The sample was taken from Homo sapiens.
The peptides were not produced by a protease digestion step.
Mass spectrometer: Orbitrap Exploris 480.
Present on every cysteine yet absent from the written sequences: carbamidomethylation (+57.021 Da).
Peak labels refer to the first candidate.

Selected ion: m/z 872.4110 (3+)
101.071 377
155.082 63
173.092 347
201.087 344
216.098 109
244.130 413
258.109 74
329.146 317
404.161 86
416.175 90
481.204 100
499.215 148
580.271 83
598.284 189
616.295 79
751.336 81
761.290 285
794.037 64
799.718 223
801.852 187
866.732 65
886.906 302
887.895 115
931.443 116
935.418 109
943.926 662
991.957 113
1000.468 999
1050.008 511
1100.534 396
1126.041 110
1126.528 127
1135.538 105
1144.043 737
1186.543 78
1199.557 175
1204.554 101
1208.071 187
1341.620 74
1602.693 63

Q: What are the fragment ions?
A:
y2 244.130
y3 404.161
y8 931.443
y10 1204.554
y11 1341.620
y13 1602.693
y13++ 801.852
y15++ 886.906
y16++ 943.926
y17++ 1000.468
y18++ 1050.008
y19++ 1100.534
y20++ 1144.043
y21++ 1208.071
b2 201.087
b3 329.146
b4 416.175
b6 616.295
b21++ 1186.543
y16-NH3++ 935.418
y17-NH3++ 991.957
y20-NH3++ 1135.538
y21-NH3++ 1199.557
b5-H2O 499.215
b6-H2O 598.284
a2 173.092
precursor-NH3+++ 866.732
internal-QS 216.098
internal-EQ 258.109
immonium Q 101.071

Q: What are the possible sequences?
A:
1) AEQSTVINGITCHCINGRLSCPQ	0.99

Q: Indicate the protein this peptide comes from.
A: Mucin-6 (MUC6, Q6W4X9), residues 733 to 755.

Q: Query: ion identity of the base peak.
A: The ion at m/z 1000.468 is y17++, corresponding to the last 17 residues (INGITCHCINGRLSCPQ), charge 2+.

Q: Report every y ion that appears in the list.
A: y2, y3, y8, y10, y11, y13, y15, y16, y17, y18, y19, y20 and y21.